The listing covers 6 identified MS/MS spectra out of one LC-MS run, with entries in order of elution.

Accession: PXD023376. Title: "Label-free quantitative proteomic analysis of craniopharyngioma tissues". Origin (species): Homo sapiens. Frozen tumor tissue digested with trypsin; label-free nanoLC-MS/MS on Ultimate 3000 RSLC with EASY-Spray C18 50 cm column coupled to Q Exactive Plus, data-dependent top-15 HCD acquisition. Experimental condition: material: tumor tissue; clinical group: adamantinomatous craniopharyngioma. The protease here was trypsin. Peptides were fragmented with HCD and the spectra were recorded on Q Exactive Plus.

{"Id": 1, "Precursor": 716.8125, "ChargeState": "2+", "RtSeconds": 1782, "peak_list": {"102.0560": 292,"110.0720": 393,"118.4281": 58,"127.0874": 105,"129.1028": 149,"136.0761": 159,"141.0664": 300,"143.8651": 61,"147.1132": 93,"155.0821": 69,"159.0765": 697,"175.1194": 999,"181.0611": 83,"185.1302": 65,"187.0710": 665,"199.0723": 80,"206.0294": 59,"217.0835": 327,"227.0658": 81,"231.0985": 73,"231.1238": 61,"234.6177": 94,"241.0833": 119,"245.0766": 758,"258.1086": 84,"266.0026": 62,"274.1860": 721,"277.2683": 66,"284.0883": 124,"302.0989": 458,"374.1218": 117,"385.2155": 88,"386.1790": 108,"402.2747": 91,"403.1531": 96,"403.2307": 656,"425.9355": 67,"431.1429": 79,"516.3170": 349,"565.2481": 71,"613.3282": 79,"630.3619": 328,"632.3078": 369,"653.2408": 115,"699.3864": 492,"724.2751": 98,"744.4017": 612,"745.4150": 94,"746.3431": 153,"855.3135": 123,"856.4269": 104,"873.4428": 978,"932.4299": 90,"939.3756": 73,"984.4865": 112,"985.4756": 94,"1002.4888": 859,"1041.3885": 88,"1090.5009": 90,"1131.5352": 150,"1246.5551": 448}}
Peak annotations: 102.0560: Imm-E, 159.0765: a2, 175.1194: y1, 187.0710: b2, 217.0835: internal-ED-CO, 227.0658: internal-ED-H2O, 245.0766: internal-ED, 274.1860: y2, 284.0883: b3-H2O, 302.0989: b3, 374.1218: internal-EDE, 385.2155: y3-H2O, 403.2307: y3, 431.1429: b4, 516.3170: y4, 613.3282: y5-NH3, 630.3619: y5, 744.4017: y6, 856.4269: y7-NH3, 873.4428: y7, 984.4865: y8-H2O, 1002.4888: y8, 1131.5352: y9, 1246.5551: y10
Peptide: GEDEEENNLEVR (99%)
PTMs: none
Matched intensity: 69%
Protein: Dolichyl-diphosphooligosaccharide--protein glycosyltransferase subunit 1 (RPN1, P04843)
Position in protein: 90-101
Residues whose order the peaks leave open: G1-E2
Probable co-eluting peptide: ETYGEMADC[Carbamidomethyl]C[Carbamidomethyl]AK (2+, m/z 717.77): 147.1132: y1, 231.0985: b2, 653.2408: y5, 724.2751: y6, 855.3135: y7, 1041.3885: y9

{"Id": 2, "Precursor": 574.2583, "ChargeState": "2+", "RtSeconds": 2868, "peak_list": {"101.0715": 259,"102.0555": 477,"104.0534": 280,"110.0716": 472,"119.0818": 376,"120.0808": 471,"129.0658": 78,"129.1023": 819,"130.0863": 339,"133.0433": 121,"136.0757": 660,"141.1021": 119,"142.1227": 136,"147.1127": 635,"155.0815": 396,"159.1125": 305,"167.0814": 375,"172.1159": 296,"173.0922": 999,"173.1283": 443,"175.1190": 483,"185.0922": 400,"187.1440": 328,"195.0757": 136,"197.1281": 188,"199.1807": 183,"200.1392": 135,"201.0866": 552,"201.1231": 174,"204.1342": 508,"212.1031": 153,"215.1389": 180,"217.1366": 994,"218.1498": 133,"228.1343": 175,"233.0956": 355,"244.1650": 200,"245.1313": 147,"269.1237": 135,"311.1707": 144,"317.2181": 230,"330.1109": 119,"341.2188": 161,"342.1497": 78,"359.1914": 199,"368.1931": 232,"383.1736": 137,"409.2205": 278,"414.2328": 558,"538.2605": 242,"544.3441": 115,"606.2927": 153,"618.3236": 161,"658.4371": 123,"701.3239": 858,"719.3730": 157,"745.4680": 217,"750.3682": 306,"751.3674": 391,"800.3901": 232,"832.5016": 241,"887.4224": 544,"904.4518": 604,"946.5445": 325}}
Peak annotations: 102.0555: a1, 104.0534: Imm-M, 136.0757: Imm-Y, 175.1190: y1, 233.0956: a2, 330.1109: b3-H2O, 409.2205: y3, 538.2605: y4, 701.3239: y5, 800.3901: y6, 887.4224: y7
Peptide: EMSVYEAYR (99%)
PTMs: none
Matched intensity: 22%
Protein: Plectin (PLEC, Q15149)
Position in protein: 4288-4296
Residues whose order the peaks leave open: E1-M2, A7-Y8
Probable co-eluting peptide: MIGQIC[Carbamidomethyl]EVAK (2+, m/z 574.79): 147.1127: y1, 218.1498: y2, 245.1313: b2, 317.2181: y3, 606.2927: y5, 719.3730: y6, 904.4518: y8

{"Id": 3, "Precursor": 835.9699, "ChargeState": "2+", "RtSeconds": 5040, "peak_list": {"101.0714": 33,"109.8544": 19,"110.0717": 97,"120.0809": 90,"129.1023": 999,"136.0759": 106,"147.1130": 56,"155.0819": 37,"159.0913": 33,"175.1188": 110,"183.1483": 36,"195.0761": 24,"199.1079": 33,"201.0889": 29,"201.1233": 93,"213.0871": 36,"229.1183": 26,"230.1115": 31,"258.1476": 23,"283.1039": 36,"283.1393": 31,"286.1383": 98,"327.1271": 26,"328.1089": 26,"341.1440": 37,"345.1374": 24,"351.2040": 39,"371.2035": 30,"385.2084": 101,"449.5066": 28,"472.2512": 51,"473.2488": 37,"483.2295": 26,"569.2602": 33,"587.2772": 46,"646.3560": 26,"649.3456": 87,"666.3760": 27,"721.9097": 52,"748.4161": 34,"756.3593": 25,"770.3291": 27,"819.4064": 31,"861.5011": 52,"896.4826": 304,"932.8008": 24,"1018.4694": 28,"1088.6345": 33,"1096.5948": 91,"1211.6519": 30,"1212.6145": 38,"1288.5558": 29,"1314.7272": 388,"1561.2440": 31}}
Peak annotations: 129.1023: y1-H2O, 147.1130: y1, 201.1233: a2, 229.1183: b2, 341.1440: internal-PEN, 649.3456: y7, 666.3760: internal-PENILV, 721.9097: y14^2+, 748.4161: y8, 861.5011: y9, 1088.6345: y11, 1314.7272: y13
Peptide: DLKPENILVTSGGTVK (90%)
PTMs: none
Matched intensity: 48%
Protein: Cyclin-dependent kinase 4 (CDK4, P11802)
Position in protein: 140-155
Residues whose order the peaks leave open: D1-L2, P4-E5, N6-I7, T10-V15

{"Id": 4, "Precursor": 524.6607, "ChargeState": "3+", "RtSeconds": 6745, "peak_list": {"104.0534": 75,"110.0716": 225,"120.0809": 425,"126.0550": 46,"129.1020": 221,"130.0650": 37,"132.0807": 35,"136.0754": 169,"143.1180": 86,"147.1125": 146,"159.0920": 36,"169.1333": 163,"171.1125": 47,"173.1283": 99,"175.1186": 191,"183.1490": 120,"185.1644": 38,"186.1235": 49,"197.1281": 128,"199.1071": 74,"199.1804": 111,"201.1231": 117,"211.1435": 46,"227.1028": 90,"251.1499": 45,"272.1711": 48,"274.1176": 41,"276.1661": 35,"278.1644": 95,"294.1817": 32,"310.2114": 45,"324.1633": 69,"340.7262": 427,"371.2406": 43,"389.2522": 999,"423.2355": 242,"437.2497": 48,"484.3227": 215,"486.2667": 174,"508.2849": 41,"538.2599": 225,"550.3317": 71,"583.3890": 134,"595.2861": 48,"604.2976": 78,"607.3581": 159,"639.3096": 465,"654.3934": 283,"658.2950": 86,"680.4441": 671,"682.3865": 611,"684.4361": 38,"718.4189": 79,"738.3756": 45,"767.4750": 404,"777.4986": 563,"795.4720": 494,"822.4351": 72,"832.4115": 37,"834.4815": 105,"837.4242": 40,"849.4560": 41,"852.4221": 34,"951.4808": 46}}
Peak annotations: 120.0809: b2-NH3^2+, 169.1333: internal-PV-CO, 171.1125: internal-TP-CO, 175.1186: y1, 183.1490: internal-LP-CO, 186.1235: y3^2+, 197.1281: internal-PV, 199.1071: internal-TP, 211.1435: internal-LP, 272.1711: y2, 294.1817: internal-PPV, 310.2114: internal-PVL, 340.7262: y6^2+, 371.2406: y3, 389.2522: y7^2+, 484.3227: y4, 486.2667: b4, 583.3890: y5, 654.3934: a6, 680.4441: y6, 682.3865: b6, 767.4750: a7, 777.4986: y7, 795.4720: b7
Peptide: RVETPVLPPVLVPR (99%)
PTMs: none
Matched intensity: 63%
Residues whose order the peaks leave open: R1-T4, P5-V6
Probable co-eluting peptide: VSHLLGINVTDFTR (3+, m/z 524.62): 276.1661: y2, 324.1633: b3, 423.2355: y3, 437.2497: b4, 538.2599: y4, 550.3317: b5, 607.3581: b6, 639.3096: y5, 738.3756: y6, 834.4815: b8, 852.4221: y7

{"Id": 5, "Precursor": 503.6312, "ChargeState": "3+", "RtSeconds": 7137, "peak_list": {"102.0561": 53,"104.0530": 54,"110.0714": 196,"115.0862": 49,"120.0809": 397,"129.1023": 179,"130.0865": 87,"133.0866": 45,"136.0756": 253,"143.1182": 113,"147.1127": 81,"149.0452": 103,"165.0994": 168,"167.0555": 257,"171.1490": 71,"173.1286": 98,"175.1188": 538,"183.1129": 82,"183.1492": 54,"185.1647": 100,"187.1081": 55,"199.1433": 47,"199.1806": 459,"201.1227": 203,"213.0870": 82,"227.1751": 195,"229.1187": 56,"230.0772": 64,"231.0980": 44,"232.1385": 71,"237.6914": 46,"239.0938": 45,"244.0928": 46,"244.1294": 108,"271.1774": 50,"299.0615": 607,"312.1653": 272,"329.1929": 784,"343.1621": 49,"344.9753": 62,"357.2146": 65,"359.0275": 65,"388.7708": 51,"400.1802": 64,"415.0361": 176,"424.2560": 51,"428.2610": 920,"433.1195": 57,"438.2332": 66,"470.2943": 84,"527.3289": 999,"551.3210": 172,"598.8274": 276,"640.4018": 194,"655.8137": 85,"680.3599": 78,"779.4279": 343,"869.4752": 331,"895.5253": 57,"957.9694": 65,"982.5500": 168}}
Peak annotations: 165.0994: y3^2+, 171.1490: internal-VV-CO, 175.1188: y1, 199.1433: internal-VV, 199.1806: internal-LI-CO, 201.1227: internal-DL-CO, 227.1751: internal-LI, 229.1187: internal-DL, 230.0772: internal-DN, 232.1385: y2, 244.1294: b2, 312.1653: y3-NH3, 329.1929: y3, 343.1621: internal-IDN, 357.2146: b3, 400.1802: internal-GIDN, 428.2610: y4, 470.2943: b4, 527.3289: b5, 640.4018: b6, 869.4752: b8, 982.5500: b9
Peptide: KDLIGIDNLVVPGR (99%)
PTMs: none
Matched intensity: 55%
Protein: FERM, ARHGEF and pleckstrin domain-containing protein 1 (FARP1, Q9Y4F1)
Position in protein: 745-758
Residues whose order the peaks leave open: K1-D2, D7-N8

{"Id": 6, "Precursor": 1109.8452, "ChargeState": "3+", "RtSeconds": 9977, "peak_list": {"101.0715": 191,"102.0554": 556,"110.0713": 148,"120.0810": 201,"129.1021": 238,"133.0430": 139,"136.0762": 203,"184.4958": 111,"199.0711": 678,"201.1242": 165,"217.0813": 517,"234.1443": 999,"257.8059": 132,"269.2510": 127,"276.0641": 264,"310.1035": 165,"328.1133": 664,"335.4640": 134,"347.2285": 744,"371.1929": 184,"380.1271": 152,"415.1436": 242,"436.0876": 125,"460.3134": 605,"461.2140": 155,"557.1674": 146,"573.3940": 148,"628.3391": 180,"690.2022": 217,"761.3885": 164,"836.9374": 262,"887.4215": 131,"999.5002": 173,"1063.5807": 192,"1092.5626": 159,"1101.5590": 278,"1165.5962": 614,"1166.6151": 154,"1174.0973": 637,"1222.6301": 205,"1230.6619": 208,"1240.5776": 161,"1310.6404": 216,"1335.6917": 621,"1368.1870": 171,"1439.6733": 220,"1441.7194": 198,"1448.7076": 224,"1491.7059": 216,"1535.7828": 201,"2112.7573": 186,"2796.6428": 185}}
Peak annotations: 101.0715: Imm-Q, 102.0554: a1, 110.0713: Imm-H, 120.0810: Imm-F, 129.1021: y1-H2O, 133.0430: Imm-C(cam), 199.0711: b2-H2O, 201.1242: internal-SL, 217.0813: b2, 234.1443: y2, 276.0641: internal-C[Carbamidomethyl]D, 328.1133: b3-H2O, 347.2285: y3, 415.1436: b4-H2O, 460.3134: y4, 461.2140: internal-QGFQ, 573.3940: y5, 690.2022: b6-H2O, 836.9374: y18^2+, 1063.5807: y11, 1101.5590: y23-NH3^2+, 1165.5962: y24-NH3^2+, 1174.0973: y24^2+, 1230.6619: y25^2+, 1335.6917: y15, 1368.1870: y27^2+, 1439.6733: y28-NH3^2+, 1491.7059: y29^2+
Peptide: ESESC[Carbamidomethyl]DC[Carbamidomethyl]LQGFQLTHSLGGGTGSGMGTLLISK (90%)
PTMs: carbamidomethylation on C5 and carbamidomethylation on C7
Matched intensity: 72%
Residues whose order the peaks leave open: E1-S2, S4-C5, D6-C7, Q9-T14, H15-L17, G18-T21, G22-T27, S31-K32